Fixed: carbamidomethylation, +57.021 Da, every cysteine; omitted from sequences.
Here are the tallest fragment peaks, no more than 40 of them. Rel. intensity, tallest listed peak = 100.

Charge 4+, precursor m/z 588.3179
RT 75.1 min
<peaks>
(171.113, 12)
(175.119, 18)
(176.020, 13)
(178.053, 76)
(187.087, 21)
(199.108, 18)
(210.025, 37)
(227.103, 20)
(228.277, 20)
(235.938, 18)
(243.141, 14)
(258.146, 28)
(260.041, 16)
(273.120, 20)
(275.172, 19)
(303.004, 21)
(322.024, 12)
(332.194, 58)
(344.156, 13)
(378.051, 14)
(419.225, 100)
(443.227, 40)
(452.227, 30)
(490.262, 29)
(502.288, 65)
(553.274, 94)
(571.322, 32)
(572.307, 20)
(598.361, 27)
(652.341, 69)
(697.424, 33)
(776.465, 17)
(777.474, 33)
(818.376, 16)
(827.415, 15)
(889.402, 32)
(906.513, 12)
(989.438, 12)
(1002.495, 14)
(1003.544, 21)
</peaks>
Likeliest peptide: NKLELVPGGKYEADALVTYNR
Confidence: 0.90
Mods: none | Monoisotopic mass: 2349.2329 Da | Precursor error: +4.1 ppm | Share of listed intensity explained: 26% | Backbone bonds with an ion: 6 of 20 | Neutral mass: 2349.242 Da
Fragment ions:
175.119 y1 +R
452.227 y3 +YN
553.274 y4 +T
652.341 y5 +V
827.415 y15^2
598.361 b5
697.424 b6 +V
776.465 b7-18

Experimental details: organism=Temnothorax nylanderi. Proteins were proteolysed with trypsin. For these measurements the instrument was Q Exactive HF and fragmentation was done by HCD.